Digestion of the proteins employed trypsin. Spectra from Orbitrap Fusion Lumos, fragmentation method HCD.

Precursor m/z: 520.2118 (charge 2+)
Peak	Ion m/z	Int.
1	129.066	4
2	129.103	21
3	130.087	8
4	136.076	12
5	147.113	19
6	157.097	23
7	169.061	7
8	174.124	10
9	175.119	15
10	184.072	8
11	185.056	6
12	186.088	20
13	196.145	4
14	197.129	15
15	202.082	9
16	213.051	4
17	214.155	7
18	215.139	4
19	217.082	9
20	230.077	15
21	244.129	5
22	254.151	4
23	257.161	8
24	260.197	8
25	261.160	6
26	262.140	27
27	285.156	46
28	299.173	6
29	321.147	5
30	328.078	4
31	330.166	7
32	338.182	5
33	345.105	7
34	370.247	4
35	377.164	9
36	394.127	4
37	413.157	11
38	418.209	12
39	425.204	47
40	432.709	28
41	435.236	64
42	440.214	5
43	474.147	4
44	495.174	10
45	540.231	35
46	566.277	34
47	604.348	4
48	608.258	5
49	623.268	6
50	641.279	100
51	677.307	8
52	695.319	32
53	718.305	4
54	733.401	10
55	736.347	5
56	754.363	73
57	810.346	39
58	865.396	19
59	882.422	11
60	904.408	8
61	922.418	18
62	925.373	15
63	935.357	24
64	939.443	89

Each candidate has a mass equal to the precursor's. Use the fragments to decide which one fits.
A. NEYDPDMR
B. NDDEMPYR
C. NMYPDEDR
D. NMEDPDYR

Which one? B, NDDEMPYR.

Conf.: near certain
Fragment matches: y1 (175.119), y2 (338.182), y3 (435.236), y4 (566.277), y5 (695.319), y6 (810.346), y7 (925.373), b2 (230.077), b3 (345.105), b4 (474.147), y3-17 (418.209), y5-18 (677.307), b2-17 (213.051), b3-17 (328.078), a2 (202.082), immonium Y (136.076)
Probable second peptide in the scan: VGQITDYDK (2+, m/z 519.76): y1 (147.113), b2 (157.097), y2 (262.140), b3 (285.156), y3 (425.204), y4 (540.231), y5 (641.279), y6 (754.363), y7 (882.422), y8 (939.443)